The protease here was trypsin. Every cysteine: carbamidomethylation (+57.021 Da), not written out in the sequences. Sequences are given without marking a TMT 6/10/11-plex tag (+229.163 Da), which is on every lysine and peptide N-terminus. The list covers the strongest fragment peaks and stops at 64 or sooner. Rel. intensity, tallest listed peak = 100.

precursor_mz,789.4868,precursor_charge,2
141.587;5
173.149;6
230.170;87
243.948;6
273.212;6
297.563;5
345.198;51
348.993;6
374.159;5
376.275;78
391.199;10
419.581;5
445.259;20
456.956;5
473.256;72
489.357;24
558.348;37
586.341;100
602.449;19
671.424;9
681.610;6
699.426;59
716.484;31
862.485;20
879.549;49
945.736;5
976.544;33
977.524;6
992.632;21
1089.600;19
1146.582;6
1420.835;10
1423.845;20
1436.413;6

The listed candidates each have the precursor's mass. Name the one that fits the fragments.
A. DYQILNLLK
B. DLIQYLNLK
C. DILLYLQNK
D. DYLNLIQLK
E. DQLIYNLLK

Choose E, DQLIYNLLK. Match counts for b and y ions: 8 for A, 8 for B, 2 for C, 4 for D and 13 for E.

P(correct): 99%
Fragment ions:
230.170	whole tag
345.198	b1
376.275	y1
391.199	internal-IYN
445.259	a2
473.256	b2
489.357	y2
558.348	a3
586.341	b3
602.449	y3
671.424	a4
699.426	b4
716.484	y4
862.485	b5
879.549	y5
976.544	b6
992.632	y6
1089.600	b7